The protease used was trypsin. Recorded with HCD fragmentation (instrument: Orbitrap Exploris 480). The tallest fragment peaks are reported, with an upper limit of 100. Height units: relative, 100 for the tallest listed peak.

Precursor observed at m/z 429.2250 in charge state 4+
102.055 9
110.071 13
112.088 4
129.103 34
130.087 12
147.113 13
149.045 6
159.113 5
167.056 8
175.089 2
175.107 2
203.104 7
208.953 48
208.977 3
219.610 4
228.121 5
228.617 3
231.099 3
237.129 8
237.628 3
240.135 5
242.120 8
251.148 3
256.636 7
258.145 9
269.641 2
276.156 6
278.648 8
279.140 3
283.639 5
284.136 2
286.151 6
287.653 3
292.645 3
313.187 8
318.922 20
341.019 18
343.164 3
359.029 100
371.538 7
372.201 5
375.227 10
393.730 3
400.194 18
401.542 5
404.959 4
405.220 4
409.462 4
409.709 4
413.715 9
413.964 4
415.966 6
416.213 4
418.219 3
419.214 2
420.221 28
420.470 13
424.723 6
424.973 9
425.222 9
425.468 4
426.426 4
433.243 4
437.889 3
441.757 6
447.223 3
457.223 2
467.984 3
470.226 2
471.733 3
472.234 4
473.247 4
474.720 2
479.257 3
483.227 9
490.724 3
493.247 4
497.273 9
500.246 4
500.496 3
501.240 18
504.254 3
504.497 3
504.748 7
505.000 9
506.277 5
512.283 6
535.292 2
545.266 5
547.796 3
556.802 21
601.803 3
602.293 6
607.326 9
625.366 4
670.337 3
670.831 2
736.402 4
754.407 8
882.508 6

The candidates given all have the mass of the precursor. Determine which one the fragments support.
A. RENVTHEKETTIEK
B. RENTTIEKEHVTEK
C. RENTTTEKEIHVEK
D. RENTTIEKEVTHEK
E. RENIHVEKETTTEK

(C)

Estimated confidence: 99%
Ion assignments:
129.103,y1-H2O
556.802,y9++
501.240,b4
400.194,b3
110.071,imm. H
147.113,y1
130.087,y1-NH3
375.227,y3
102.055,imm. E
497.273,y8-H2O++
425.222,parent-NH3++++ M+1
483.227,b4-H2O
607.326,y10++
424.973,parent-NH3++++
258.145,y2-H2O
754.407,y6
242.120,b4-H2O++
313.187,y5++
371.538,y9+++
882.508,y7
424.723,parent-H2O++++
441.757,y7++
512.283,y4
602.293,b5
286.151,b2
276.156,y2
401.542,b10+++
545.266,b9++
372.201,a3
506.277,y8++
625.366,y5
433.243,y7-NH3++
736.402,y6-H2O
472.234,b8-NH3++
112.088,imm. R-NH3
405.220,y10+++
473.247,a4
343.164,b6-H2O++
670.337,b11++
292.645,b5-H2O++
547.796,y9-H2O++
601.803,b10++
471.733,b8-H2O++
447.223,b11+++